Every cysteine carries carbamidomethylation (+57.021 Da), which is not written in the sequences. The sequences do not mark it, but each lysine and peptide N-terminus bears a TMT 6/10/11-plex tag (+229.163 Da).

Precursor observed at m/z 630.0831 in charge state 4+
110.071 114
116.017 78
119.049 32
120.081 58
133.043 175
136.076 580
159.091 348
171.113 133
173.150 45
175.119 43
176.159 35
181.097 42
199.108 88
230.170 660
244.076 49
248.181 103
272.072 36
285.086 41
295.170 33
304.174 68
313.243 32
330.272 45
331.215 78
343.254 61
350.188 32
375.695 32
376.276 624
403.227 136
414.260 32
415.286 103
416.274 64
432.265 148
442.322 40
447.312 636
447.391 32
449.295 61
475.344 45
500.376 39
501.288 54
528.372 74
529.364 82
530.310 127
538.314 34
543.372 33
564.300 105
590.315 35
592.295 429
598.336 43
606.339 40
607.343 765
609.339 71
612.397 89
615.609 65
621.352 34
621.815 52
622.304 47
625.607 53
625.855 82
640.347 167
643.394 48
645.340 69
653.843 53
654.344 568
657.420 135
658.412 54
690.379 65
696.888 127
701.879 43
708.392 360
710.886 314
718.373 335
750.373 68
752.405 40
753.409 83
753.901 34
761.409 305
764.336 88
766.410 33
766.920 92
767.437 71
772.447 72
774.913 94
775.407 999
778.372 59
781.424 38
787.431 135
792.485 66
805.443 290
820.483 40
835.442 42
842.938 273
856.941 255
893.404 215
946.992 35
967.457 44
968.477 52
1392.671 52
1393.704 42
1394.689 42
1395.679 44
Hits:
1. TTCWDGKLEYPTCAK: 0.99
Modified residues: only the fixed ones; Formula: C103[13C]12H180N23[15N]3O32S2; Calculated mass: 2516.3012 Da; Precursor error: +0.8 ppm; Explained intensity: 66%; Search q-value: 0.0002; Measured neutral mass: 2516.303 Da; Order not shown by the fragments: G6-K7
Labelled peaks:
775.407	b9^2
607.343	y3
230.170	whole tag
447.312	y2
376.276	y1
136.076	Y immonium
654.344	b7^2
592.295	b3
708.392	y4
159.091	W immonium
710.886	b8^2
805.443	y5
856.941	b10^2
893.404	b5
133.043	C(cam) immonium
432.265	b2
403.227	y5^2
787.431	y5-H2O
171.113	internal PT-CO
530.310	internal DGK
564.300	a3
415.286	internal GK
199.108	internal PT
331.215	b1
528.372	internal GKL
645.340	b7-H2O^2
304.174	y3^2
690.379	y4-H2O
778.372	b4
643.394	internal DGKL
701.879	b8-H2O^2
181.097	internal PT-H2O
590.315	y3-NH3
946.992	b12-H2O^2

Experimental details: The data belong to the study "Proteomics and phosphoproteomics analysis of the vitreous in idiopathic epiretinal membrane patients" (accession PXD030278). Species: Homo sapiens. Sample conditions: material: vitreous humor. For digestion, trypsin was used. Fragment spectra were generated by HCD and measured on Orbitrap Exploris 480.